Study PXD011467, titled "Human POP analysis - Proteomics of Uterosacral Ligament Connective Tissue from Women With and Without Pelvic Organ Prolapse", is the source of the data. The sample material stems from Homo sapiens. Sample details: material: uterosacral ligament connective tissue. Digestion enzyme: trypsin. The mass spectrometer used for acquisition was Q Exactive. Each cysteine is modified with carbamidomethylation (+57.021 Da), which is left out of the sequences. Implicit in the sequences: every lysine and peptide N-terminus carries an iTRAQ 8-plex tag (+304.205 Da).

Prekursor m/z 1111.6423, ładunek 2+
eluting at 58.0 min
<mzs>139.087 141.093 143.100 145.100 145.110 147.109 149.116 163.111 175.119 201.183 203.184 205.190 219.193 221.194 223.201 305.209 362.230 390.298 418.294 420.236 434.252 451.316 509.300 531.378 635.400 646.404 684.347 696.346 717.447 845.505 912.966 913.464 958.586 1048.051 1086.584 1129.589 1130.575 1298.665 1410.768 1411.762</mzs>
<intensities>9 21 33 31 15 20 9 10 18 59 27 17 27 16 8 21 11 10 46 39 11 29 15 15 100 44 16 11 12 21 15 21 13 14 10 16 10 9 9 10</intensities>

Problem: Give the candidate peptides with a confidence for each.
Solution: {"LLDAQLSTGGIVDPSK": "99%"}

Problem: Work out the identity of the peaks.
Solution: y(3) (635.400), b(1) (418.294), b(3) (646.404), y(1) (451.316), b(5) (845.505), cleaved tag (305.209), b(2) (531.378), b(6) (958.586), b(4) (717.447), a(1) (390.298)

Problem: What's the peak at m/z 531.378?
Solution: That peak, m/z 531.378, is b(2): the first 2 residues (LL), charge 1+.